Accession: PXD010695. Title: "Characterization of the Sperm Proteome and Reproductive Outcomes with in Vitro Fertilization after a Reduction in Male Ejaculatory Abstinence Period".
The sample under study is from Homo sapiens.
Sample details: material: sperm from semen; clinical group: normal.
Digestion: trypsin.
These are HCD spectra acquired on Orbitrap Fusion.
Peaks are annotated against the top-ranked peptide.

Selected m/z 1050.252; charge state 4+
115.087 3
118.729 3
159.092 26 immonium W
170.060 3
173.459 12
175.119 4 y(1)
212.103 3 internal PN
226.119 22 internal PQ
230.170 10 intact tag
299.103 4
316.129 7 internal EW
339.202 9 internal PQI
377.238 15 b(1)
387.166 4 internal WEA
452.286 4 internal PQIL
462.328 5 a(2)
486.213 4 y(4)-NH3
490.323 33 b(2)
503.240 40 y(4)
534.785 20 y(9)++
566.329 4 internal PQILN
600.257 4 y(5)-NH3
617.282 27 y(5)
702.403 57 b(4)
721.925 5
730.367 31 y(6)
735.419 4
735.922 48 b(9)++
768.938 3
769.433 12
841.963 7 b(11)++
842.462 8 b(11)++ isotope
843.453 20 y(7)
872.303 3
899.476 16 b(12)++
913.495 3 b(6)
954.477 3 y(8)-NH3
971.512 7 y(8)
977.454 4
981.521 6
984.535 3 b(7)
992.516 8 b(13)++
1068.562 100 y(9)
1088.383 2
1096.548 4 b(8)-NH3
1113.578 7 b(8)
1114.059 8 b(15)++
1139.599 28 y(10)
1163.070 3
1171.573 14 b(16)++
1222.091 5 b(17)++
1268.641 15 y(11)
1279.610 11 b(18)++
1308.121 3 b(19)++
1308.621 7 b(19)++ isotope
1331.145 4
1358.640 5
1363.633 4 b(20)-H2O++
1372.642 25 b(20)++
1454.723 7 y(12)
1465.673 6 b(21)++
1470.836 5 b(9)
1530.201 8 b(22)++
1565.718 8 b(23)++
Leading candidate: (tmt)-FIPDPNAEK(tmt)PDDWNEDTDGEWEAPQILNPAC(cam)R (prob. 0.99)
Modifications: a TMT 6/10/11-plex tag on the N-terminus, a TMT 6/10/11-plex tag on K9 and carbamidomethylation on C31 | Explained intensity: 90% | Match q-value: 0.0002 | Protein: Calmegin (CLGN, O14967) | Taxon: Homo sapiens | Measured neutral mass: 4196.979 Da | Residues the ladder does not order: P3-D4, P5-N6, P10-D11, N14-E15, P29-C31